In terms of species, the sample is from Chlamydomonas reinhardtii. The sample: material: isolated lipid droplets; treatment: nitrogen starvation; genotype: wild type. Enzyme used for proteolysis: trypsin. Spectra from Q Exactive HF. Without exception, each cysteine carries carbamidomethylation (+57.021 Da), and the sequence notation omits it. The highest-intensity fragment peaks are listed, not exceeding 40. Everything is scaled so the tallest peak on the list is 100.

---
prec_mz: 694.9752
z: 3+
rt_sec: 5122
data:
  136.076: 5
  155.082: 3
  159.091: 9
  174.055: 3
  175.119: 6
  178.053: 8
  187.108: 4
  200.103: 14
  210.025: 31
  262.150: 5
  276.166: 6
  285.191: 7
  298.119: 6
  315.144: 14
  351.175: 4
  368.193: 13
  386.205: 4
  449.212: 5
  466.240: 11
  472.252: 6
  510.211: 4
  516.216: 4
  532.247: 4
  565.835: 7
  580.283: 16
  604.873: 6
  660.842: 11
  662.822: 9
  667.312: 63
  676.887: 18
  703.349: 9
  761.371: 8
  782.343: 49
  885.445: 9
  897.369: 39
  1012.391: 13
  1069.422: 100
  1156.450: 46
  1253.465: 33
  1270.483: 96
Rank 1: GAAISVWQNSGDDDSNW(kyn)TR [90%]
Modifications: oxidation to kynurenine on W17
Formula: C86H127N27O34
Precursor mass error: -0.0 ppm
Cleavages seen: 12 of 18
Precursor neutral mass: 2081.904 Da
Order not shown by the fragments: G1-A3, I4-Q8
What each peak is: 159.091 immonium W, 175.119 y1, 187.108 SV internal, 200.103 b3, 276.166 y2, 315.144 WQ internal, 449.212 y3-NH3, 466.240 y3, 516.216 WQNS internal, 580.283 y4, 667.312 y5, 782.343 y6, 897.369 y7, 1012.391 y8, 1069.422 y9, 1156.450 y10, 1253.465 y11-NH3, 1270.483 y11